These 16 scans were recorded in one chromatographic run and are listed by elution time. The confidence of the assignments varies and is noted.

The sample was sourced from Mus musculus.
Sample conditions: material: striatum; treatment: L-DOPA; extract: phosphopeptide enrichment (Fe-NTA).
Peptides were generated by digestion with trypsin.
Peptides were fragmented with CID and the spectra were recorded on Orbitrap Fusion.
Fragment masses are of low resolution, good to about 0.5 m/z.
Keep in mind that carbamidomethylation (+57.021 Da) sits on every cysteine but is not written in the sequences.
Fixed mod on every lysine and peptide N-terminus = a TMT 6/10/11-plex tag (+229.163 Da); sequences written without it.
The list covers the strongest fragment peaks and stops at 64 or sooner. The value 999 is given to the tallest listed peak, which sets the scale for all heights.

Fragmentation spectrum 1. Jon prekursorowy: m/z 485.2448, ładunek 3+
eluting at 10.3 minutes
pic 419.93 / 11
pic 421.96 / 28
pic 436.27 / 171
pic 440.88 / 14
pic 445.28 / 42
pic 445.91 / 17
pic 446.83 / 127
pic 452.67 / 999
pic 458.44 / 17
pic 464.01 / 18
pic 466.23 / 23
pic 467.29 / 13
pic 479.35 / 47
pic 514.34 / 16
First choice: TNS(ph)TNNHK
Probability correct: 65%
Runners-up: TNST(ph)NNHK - 20%; T(ph)NSTNNHK - 5%
Fragment ions (top candidate):
* 421.96 = y5^2
* 445.28 = b2
* 452.67 = prec-H3PO4^3
* 479.35 = prec-H2O^3

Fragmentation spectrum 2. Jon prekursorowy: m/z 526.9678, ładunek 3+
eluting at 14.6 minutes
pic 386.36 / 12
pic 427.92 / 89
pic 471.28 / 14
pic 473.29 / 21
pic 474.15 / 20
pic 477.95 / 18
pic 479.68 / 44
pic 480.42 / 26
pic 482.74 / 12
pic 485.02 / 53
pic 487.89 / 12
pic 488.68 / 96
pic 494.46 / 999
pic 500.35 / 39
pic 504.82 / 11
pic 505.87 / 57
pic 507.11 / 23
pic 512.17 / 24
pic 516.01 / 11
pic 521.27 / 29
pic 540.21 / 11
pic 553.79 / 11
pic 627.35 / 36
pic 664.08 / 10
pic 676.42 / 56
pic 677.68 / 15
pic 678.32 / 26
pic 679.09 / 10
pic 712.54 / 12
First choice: RAT(ph)SPQRPK
Probability correct: 50%
Runners-up: RATS(ph)PQRPK - 45%
Fragment ions (top candidate):
* 473.29 = y2
* 427.92 = y5^2
* 627.35 = b4-H3PO4
* 494.46 = prec-H3PO4^3

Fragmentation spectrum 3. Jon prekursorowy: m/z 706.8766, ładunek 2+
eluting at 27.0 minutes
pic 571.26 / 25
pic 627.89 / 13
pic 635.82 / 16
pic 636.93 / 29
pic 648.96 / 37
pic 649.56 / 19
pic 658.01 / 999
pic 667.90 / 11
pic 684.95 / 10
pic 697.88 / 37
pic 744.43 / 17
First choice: TTSRS(ph)PVLSR
Probability correct: 40%
Runners-up: TTS(ph)RSPVLSR - 10%; TT(ph)SRSPVLSR - 5%
Fragment ions (top candidate):
* 571.26 = y5
* 744.43 = b5-H3PO4
* 658.01 = prec-H3PO4^2
* 697.88 = prec-H2O^2

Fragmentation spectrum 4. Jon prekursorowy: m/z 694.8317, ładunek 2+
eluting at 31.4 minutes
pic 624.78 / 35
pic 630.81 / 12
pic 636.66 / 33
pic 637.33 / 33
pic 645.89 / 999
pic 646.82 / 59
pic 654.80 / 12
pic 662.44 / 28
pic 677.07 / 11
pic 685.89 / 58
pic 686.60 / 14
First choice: LRS(ph)SMSENR
Probability correct: 25%
Runners-up: LRSS(ph)MSENR - 20%; LRSSMS(ph)ENR - 15%
Fragment ions (top candidate):
* 645.89 = prec-H3PO4^2
* 685.89 = prec-H2O^2

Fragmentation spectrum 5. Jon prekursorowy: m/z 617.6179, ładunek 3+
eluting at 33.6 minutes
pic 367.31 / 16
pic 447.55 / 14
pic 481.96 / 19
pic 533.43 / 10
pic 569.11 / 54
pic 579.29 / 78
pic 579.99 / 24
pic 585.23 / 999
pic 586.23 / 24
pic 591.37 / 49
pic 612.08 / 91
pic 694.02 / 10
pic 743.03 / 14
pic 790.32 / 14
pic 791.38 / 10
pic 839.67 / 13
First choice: HPSWRS(ph)EETQER
Probability correct: 75%
Runners-up: HPS(ph)WRSEETQER - 20%
Fragment ions (top candidate):
* 585.23 = prec-H3PO4^3
* 612.08 = prec-H2O^3

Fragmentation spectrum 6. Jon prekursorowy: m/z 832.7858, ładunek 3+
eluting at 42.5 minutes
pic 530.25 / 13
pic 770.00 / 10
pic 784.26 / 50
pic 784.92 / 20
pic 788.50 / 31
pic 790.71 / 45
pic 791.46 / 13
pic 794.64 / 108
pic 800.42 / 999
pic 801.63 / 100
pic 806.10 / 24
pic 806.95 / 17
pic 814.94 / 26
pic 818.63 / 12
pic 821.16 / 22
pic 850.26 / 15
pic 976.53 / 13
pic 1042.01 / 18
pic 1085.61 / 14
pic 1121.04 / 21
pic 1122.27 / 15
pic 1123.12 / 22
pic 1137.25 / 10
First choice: SS(ph)PASKPGSTPSRPSSAK
Probability correct: 15%
Runners-up: SSPASKPGST(ph)PSRPSSAK - 10%; SSPASKPGSTPSRPSS(ph)AK - 5%; SSPASKPGS(ph)TPSRPSSAK - 5%
Fragment ions (top candidate):
* 800.42 = prec-H3PO4^3

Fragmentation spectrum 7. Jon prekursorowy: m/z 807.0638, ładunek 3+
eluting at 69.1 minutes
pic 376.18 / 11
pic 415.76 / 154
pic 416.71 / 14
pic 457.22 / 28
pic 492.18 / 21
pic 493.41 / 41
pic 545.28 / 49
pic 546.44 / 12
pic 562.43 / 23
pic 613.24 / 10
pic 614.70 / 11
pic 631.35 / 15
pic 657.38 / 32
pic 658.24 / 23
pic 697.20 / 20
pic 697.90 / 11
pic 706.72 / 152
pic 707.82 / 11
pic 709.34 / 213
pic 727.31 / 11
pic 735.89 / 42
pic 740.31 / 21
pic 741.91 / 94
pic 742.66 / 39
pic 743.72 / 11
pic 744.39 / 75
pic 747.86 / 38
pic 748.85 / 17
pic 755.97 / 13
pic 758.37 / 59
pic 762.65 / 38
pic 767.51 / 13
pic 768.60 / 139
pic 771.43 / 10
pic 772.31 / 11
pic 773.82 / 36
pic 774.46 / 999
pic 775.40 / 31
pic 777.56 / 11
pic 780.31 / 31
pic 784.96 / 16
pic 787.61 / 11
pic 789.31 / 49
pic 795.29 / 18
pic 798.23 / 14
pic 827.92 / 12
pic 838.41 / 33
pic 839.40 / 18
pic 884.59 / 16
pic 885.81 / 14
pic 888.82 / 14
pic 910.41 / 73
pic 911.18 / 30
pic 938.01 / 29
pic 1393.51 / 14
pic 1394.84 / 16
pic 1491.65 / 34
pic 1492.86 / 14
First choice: AEDGAAPS(ph)PSSET(ph)PKK
Probability correct: 70%
Runners-up: AEDGAAPS(ph)PSS(ph)ETPKK - 15%; AEDGAAPS(ph)PS(ph)SETPKK - 5%; AEDGAAPSPS(ph)SET(ph)PKK - 5%
Fragment ions (top candidate):
* 415.76 = y3^2
* 706.72 = y8^2
* 838.41 = y10^2
* 938.01 = y13^2
* 545.28 = b3
* 744.39 = b6
* 457.22 = y4-H3PO4^2
* 657.38 = y8-H3PO4^2
* 789.31 = y10-H3PO4^2
* 910.41 = b8-H3PO4
* 1491.65 = b13-H3PO4
* 774.46 = prec-H3PO4^3
* 546.44 = b3 M+1

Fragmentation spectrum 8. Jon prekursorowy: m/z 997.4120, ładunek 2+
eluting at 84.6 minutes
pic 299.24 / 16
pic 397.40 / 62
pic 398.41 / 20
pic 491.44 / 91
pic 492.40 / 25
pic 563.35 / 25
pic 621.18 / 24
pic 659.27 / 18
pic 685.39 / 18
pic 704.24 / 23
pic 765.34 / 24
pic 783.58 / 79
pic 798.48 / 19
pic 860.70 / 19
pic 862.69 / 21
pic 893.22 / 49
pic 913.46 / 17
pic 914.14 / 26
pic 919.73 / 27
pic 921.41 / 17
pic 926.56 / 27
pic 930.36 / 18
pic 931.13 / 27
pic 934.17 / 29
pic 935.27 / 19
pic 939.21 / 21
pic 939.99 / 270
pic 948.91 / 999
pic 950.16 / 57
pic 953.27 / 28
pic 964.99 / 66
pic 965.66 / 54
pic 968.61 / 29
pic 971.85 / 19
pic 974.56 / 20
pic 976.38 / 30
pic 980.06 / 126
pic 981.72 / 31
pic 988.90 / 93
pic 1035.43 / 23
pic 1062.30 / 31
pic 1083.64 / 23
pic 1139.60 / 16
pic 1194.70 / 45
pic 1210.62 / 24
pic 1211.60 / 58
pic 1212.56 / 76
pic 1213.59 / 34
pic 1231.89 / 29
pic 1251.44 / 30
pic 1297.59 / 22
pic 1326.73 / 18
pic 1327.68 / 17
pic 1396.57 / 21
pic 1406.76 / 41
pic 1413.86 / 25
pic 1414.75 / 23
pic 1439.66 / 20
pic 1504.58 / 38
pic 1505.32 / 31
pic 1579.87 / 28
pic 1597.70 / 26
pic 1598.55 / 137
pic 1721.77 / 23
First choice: S(ph)PSSDSWTCADASTGR
Probability correct: 90%
Runners-up: none
Fragment ions:
* 491.44 = y5
* 1211.60 = y11
* 1413.86 = y13
* 1597.70 = y15
* 397.40 = b1
* 783.58 = b5
* 1194.70 = y11-NH3
* 1396.57 = y13-NH3
* 1579.87 = y15-H2O
* 563.35 = b3-H2O
* 685.39 = b5-H3PO4
* 765.34 = b5-H2O
* 1139.60 = b8-H2O
* 1721.77 = b15-H3PO4
* 948.91 = prec-H3PO4^2
* 988.90 = prec-H2O^2
* 398.41 = b1 M+1
* 492.40 = y5 M+1
* 1414.75 = y13 M+1

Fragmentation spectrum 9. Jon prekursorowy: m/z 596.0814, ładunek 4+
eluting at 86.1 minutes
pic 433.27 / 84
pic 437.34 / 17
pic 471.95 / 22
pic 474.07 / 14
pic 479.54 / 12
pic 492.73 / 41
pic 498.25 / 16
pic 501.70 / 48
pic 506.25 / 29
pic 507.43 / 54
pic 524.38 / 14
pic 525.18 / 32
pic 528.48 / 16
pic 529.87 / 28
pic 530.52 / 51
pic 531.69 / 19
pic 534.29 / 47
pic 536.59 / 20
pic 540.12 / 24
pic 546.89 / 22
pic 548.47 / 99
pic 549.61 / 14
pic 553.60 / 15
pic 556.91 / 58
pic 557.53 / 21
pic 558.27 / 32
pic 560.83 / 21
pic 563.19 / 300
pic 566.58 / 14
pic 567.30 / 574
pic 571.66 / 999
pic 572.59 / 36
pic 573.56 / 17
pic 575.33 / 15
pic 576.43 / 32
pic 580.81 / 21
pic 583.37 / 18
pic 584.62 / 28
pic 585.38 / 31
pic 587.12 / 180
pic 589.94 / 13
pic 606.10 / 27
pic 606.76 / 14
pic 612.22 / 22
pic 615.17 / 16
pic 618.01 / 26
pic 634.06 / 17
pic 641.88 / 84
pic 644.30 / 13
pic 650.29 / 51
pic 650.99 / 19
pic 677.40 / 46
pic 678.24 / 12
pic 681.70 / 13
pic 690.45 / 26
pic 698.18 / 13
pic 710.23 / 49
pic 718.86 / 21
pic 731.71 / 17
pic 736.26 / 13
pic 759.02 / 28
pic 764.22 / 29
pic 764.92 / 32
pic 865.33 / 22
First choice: GTQKS(ph)IIIHTSEDGK
Probability correct: 85%
Runners-up: GT(ph)QKSIIIHTSEDGK - 15%
Fragment ions (top candidate):
* 433.27 = y2
* 548.47 = y3
* 677.40 = y4
* 865.33 = y6
* 471.95 = b5-H3PO4^2
* 641.88 = b8-H3PO4^2
* 710.23 = b9-H3PO4^2
* 571.66 = prec-H3PO4^4
* 549.61 = y3 M+1
* 678.24 = y4 M+1

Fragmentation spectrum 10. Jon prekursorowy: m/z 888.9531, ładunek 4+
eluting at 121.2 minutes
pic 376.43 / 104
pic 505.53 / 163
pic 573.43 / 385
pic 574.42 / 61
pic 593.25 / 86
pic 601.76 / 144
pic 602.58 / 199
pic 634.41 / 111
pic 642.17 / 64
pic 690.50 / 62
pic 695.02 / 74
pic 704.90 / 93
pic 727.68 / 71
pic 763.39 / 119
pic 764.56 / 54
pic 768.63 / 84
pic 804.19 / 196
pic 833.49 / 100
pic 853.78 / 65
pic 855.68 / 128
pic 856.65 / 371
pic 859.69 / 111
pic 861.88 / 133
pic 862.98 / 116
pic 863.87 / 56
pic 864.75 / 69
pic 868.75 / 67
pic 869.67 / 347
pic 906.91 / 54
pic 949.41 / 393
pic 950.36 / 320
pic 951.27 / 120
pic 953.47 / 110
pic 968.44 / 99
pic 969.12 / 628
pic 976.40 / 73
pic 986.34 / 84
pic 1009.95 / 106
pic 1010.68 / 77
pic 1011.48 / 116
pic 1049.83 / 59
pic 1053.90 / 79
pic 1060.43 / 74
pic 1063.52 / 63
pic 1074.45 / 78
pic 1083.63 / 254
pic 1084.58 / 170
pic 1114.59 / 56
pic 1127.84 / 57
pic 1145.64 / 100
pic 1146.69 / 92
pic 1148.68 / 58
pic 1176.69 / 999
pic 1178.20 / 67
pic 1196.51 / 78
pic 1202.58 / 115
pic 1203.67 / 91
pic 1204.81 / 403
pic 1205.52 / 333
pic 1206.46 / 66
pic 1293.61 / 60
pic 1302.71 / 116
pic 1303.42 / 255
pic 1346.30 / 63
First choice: LTVENS(ph)PKQETGITEGQGPVGEEEEK
Probability correct: 70%
Runners-up: LT(ph)VENSPKQETGITEGQGPVGEEEEK - 20%; LTVENSPKQET(ph)GITEGQGPVGEEEEK - 5%
Fragment ions (top candidate):
* 376.43 = y1
* 505.53 = y2
* 634.41 = y3
* 763.39 = y4
* 949.41 = y6
* 1145.64 = y8
* 573.43 = y8^2
* 1202.58 = y9
* 601.76 = y9^2
* 953.47 = b6
* 768.63 = b9^2
* 968.44 = b13^2
* 1083.63 = b15^2
* 1204.81 = b18^2
* 1302.71 = b20^2
* 1063.52 = b16-H3PO4^2
* 1293.61 = b20-H2O^2
* 1009.95 = y17^2 or b14-H2O^2
* 764.56 = y4 M+1
* 1146.69 = y8 M+1
* 1203.67 = y9 M+1

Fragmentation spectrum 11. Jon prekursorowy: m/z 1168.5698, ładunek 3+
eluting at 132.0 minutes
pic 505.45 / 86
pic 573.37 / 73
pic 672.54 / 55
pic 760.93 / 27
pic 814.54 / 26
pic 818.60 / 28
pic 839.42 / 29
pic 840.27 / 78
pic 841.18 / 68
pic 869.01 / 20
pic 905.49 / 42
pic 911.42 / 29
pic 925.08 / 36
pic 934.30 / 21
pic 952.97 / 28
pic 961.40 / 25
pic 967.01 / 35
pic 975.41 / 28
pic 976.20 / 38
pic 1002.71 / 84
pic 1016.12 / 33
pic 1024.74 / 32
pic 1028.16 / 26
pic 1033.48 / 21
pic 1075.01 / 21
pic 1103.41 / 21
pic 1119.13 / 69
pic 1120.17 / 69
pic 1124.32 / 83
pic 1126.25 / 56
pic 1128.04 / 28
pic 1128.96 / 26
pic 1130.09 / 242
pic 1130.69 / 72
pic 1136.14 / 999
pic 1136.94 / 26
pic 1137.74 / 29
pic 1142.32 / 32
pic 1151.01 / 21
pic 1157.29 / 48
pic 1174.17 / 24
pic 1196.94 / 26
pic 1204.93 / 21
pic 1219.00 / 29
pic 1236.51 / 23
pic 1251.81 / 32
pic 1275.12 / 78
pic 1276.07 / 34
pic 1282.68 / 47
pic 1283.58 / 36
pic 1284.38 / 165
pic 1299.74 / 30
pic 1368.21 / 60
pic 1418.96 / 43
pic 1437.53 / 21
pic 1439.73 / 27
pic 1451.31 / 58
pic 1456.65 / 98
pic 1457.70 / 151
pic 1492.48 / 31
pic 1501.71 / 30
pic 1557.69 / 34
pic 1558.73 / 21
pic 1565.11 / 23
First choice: TLEVVS(ph)PSQSVTGSAGHTPYYQSPTDEK
Probability correct: 65%
Runners-up: TLEVVSPSQSVTGS(ph)AGHTPYYQSPTDEK - 5%; TLEVVSPSQSVT(ph)GSAGHTPYYQSPTDEK - 5%
Fragment ions (top candidate):
* 505.45 = y2
* 818.60 = y5
* 1033.48 = y7
* 1456.65 = y10
* 1557.69 = y11
* 573.37 = b3
* 672.54 = b4
* 925.08 = b17-H3PO4^2
* 1451.31 = b26-H3PO4^2
* 1136.14 = prec-H3PO4^3
* 1558.73 = y11 M+1

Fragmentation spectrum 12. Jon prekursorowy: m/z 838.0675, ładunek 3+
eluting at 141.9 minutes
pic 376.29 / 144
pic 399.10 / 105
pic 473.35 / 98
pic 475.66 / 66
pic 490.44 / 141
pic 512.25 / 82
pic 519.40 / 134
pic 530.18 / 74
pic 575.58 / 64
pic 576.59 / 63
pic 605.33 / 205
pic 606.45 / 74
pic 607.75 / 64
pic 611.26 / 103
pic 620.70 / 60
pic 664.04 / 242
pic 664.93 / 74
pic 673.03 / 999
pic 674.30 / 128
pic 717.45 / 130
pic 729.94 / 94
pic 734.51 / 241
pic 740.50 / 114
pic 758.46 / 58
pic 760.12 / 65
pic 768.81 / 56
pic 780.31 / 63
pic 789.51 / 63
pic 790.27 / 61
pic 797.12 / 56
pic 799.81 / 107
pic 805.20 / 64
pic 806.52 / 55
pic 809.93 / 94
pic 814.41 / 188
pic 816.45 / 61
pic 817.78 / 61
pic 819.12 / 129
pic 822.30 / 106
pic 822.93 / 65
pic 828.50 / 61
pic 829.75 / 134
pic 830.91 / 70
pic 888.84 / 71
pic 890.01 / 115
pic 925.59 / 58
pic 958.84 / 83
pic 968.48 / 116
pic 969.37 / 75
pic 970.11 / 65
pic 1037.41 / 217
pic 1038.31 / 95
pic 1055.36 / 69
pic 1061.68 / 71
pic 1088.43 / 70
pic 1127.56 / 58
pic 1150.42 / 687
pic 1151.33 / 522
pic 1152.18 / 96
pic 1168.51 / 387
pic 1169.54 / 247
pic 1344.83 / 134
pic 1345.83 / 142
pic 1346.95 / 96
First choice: QNS(ph)EEASLPGEDIVEDNK
Probability correct: 95%
Runners-up: none
Fragment ions:
* 376.29 = y1
* 490.44 = y2
* 605.33 = y3
* 734.51 = y4
* 1061.68 = y7
* 1344.83 = y10
* 673.03 = y10^2
* 968.48 = b6
* 1055.36 = b7
* 1168.51 = b8
* 890.01 = b14^2
* 473.35 = y2-NH3
* 816.45 = y5-NH3
* 664.04 = y10-H2O^2
* 1037.41 = b7-H2O
* 1150.42 = b8-H2O
* 611.26 = a3
* 717.45 = y4-NH3 or b11-H2O^2
* 606.45 = y3 M+1
* 969.37 = b6 M+1
* 1038.31 = b7-H2O M+1
* 1151.33 = b8-H2O M+1
* 1169.54 = b8 M+1
* 1345.83 = y10 M+1

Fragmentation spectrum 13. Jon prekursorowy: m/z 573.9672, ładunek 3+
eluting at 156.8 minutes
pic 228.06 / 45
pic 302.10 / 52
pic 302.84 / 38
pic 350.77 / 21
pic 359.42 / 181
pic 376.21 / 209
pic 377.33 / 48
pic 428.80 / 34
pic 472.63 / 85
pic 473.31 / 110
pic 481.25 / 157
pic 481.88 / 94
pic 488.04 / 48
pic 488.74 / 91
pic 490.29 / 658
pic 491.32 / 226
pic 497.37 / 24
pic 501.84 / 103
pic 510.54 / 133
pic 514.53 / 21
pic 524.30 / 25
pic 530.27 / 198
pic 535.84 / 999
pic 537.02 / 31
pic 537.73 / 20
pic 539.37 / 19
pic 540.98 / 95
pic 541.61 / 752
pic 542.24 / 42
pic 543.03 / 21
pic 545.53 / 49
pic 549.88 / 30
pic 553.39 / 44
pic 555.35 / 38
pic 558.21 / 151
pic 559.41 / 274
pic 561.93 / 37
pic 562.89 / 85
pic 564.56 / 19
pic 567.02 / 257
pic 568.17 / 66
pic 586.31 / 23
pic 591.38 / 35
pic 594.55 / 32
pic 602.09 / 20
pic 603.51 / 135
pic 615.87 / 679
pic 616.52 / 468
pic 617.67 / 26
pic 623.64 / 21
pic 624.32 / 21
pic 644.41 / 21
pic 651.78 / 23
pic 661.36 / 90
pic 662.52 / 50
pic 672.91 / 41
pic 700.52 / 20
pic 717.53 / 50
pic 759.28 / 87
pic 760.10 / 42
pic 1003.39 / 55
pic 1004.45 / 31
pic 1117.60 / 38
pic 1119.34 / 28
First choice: QS(ph)SFPFNLNK
Probability correct: 55%
Runners-up: QSS(ph)FPFNLNK - 40%
Fragment ions (top candidate):
* 376.21 = y1
* 490.29 = y2
* 603.51 = y3
* 717.53 = y4
* 481.25 = y6^2
* 759.28 = b4
* 428.80 = b5^2
* 1003.39 = b6
* 1117.60 = b7
* 559.41 = b7^2
* 615.87 = b8^2
* 473.31 = y2-NH3
* 586.31 = y3-NH3
* 661.36 = b4-H3PO4
* 510.54 = b7-H3PO4^2
* 567.02 = b8-H3PO4^2
* 541.61 = prec-H3PO4^3
* 377.33 = y1 M+1
* 491.32 = y2 M+1
* 662.52 = b4-H3PO4 M+1
* 760.10 = b4 M+1
* 1004.45 = b6 M+1

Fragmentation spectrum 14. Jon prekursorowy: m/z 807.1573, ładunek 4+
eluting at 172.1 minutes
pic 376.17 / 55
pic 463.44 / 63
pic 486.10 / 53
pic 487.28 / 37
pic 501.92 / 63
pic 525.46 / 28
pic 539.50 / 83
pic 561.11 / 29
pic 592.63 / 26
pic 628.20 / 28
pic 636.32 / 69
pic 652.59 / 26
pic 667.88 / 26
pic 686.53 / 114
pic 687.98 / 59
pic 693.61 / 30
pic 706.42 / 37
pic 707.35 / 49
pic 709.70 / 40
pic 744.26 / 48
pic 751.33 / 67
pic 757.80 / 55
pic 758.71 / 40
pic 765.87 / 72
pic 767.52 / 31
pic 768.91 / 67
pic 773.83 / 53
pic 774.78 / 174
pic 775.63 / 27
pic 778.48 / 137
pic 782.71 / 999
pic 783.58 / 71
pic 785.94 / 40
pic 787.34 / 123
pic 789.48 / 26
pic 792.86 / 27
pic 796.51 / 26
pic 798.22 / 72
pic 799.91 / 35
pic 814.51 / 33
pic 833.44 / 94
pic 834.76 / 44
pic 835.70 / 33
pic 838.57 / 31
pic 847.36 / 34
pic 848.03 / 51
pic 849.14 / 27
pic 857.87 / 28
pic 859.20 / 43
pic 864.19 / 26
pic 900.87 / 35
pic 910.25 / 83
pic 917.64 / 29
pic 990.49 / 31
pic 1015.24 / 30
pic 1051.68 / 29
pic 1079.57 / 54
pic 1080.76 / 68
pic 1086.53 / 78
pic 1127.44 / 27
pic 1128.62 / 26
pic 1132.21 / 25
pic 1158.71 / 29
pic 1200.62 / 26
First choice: GIGGMKPSMS(ph)DTNLAEAGHFFYK
Probability correct: 55%
Runners-up: GIGGMKPS(ph)MSDTNLAEAGHFFYK - 40%
Fragment ions (top candidate):
* 376.17 = y1
* 539.50 = y2
* 686.53 = y3
* 833.44 = y4
* 910.25 = y21-H3PO4^3
* 859.20 = b13-H3PO4^2
* 1079.57 = b18-H3PO4^2
* 782.71 = prec-H3PO4^4

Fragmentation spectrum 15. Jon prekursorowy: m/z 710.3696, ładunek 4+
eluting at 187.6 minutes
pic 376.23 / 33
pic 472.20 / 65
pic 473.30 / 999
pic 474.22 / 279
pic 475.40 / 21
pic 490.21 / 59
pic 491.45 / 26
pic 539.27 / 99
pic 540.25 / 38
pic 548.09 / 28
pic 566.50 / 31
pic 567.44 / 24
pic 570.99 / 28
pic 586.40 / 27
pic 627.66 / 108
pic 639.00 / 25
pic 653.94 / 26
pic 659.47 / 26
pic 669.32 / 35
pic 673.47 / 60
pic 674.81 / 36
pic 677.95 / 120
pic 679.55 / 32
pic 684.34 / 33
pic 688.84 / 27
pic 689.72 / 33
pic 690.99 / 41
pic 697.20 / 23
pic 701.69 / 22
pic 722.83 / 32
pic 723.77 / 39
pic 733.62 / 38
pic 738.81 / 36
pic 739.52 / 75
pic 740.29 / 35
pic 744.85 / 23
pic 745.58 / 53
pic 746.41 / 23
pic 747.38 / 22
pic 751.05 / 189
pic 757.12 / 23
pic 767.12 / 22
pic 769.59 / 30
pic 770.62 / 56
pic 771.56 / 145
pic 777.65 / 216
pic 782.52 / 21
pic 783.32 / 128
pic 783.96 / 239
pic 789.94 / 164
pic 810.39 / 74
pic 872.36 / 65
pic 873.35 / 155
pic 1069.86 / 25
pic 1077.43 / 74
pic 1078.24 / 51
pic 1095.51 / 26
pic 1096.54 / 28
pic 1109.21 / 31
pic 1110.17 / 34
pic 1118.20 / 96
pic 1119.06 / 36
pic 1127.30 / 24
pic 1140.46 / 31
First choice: SAPS(ph)SAPSTPLSTDAPEFLSIPK
Probability correct: 30%
Runners-up: SAPSS(ph)APSTPLSTDAPEFLSIPK - 25%; S(ph)APSSAPSTPLSTDAPEFLSIPK - 20%; SAPSSAPST(ph)PLSTDAPEFLSIPK - 10%
Fragment ions (top candidate):
* 376.23 = y1
* 473.30 = y2
* 586.40 = y3
* 810.39 = b6
* 1095.51 = b9
* 1118.20 = b20-H2O^2
* 474.22 = y2 M+1

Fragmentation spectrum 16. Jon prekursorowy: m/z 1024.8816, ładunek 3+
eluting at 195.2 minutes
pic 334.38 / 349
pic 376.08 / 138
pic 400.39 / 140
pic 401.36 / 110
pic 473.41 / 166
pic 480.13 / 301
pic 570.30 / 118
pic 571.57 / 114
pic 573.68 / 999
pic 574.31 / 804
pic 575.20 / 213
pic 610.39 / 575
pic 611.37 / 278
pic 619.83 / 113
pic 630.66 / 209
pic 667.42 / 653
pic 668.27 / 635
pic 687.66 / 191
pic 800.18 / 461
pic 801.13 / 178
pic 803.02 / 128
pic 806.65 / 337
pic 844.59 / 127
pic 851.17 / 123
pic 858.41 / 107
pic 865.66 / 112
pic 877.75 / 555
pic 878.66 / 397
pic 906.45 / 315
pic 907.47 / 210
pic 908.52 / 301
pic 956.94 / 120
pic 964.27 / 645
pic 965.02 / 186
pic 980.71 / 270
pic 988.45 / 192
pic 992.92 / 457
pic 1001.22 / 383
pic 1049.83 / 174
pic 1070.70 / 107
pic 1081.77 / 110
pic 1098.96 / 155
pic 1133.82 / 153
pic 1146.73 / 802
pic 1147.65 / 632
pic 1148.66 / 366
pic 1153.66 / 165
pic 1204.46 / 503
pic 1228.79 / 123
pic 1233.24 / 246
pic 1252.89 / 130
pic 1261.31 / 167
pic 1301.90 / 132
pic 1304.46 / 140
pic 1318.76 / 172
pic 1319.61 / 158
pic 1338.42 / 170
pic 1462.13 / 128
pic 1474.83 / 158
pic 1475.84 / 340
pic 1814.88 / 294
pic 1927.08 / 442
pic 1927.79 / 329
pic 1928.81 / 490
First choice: GIPLPTGDTS(ph)PEPELLPGDPLPPPK
Probability correct: 90%
Runners-up: GIPLPTGDT(ph)SPEPELLPGDPLPPPK - 5%
Fragment ions (top candidate):
* 473.41 = y2
* 570.30 = y3
* 667.42 = y4
* 334.38 = y4^2
* 877.75 = y6
* 1146.73 = y9
* 630.66 = y10^2
* 800.18 = y13^2
* 400.39 = b2
* 610.39 = b4
* 865.66 = b7
* 980.71 = b8
* 1081.77 = b9
* 1474.83 = b12
* 851.17 = b14^2
* 1927.08 = b16
* 964.27 = b16^2
* 1098.96 = b19^2
* 858.41 = b15-H3PO4^2
* 1049.83 = y8 or b19-H3PO4^2
* 611.37 = b4 M+1
* 878.66 = y6 M+1
* 1147.65 = y9 M+1